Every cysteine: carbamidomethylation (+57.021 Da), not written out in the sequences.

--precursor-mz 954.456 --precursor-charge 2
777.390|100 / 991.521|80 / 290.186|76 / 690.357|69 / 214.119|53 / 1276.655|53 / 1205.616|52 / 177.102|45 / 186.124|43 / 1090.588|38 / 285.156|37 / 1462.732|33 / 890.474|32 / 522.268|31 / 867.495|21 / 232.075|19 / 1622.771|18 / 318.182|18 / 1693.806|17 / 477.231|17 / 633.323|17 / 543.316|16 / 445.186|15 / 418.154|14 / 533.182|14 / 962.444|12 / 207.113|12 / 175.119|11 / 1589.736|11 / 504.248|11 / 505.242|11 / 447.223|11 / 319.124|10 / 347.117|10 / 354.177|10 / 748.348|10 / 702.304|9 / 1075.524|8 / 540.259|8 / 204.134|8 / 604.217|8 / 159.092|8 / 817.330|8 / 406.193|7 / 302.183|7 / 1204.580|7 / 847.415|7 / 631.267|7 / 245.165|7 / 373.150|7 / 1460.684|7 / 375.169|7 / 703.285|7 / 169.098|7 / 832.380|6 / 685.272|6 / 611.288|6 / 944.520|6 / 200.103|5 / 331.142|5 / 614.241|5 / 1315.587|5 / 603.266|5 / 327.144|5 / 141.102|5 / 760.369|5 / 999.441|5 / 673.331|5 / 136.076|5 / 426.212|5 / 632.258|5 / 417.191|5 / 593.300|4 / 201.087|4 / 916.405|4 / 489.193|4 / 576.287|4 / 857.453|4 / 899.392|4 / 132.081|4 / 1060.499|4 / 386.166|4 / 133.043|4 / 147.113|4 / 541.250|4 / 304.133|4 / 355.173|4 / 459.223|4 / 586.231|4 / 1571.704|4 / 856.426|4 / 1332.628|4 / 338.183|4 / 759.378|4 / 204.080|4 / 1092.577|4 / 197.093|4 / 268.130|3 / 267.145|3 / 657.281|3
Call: NVACWADVTISPAPSYR as its M+1 isotope
Assignment confidence: 90%
Theoretical neutral mass: 1905.9043 Da
Observed mass: 1906.897 Da (M+1 peak)
Assigned peaks:
133.043  immonium C(cam)
136.076  immonium Y
141.102  PA-CO internal
159.092  immonium W
169.098  PA internal
175.119  y(1)
186.124  a(2)
197.093  b(2)-NH3
204.080  AC-CO internal
214.119  b(2)
232.075  AC internal
267.145  b(3)-H2O
268.130  b(3)-NH3
285.156  b(3)
319.124  CW-CO internal
331.142  VAC internal
338.183  y(2)
347.117  CW internal
373.150  WAD internal
417.191  a(4)
418.154  ACW internal
445.186  b(4)
489.193  ACWA internal
505.242  y(4)-NH3
522.268  y(4)
533.182  CWAD internal
593.300  y(5)
614.241  b(5)-NH3
631.267  b(5)
673.331  y(6)-NH3
685.272  b(6)-NH3
690.357  y(6)
702.304  b(6)
759.378  y(7)-H2O
760.369  y(7)-NH3
777.390  y(7)
817.330  b(7)
890.474  y(8)
916.405  b(8)
991.521  y(9)
999.441  b(9)-H2O
1090.588  y(10)
1205.616  y(11)
1276.655  y(12)
1462.732  y(13)
1622.771  y(14)
1693.806  y(15)

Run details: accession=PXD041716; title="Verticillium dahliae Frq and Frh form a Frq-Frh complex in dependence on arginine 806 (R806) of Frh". The sample was obtained from Verticillium dahliae JR2. Sample details: strain: JR2; material: mycelium; medium: simulated xylem medium (liquid); time: 2 days. Digest: trypsin. Peptides were fragmented with HCD and the spectra were recorded on Q Exactive HF.